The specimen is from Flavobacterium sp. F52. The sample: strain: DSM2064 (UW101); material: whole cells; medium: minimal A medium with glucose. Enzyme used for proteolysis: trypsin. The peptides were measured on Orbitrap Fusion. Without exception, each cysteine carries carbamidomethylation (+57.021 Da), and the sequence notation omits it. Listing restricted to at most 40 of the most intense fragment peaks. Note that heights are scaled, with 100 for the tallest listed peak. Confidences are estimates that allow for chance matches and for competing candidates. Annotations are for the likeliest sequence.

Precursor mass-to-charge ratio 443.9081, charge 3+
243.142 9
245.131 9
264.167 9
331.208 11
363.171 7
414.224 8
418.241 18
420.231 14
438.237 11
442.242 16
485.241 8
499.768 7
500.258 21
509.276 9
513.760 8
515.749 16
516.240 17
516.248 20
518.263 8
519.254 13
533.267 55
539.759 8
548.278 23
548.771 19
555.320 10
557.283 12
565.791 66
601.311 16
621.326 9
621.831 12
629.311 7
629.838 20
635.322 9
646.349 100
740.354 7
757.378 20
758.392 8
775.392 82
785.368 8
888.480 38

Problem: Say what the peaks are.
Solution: y5 646.349; y6 775.392; y9 2+ 565.791; y4 533.267; y7 888.480; y8-NH3 2+ 500.258; y10 2+ 629.838; y6-H2O 757.378; y3 418.241; y4-NH3 516.240; b4 442.242; y10 3+ 420.231; y10-NH3 2+ iso1 621.831; y9-NH3 2+ 557.283; parent-NH3 3+ 438.237; b5 555.320; y10-NH3 2+ 621.326; y8-H2O 2+ 499.768

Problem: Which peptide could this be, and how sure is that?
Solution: AKNQLELDRDK (0.99)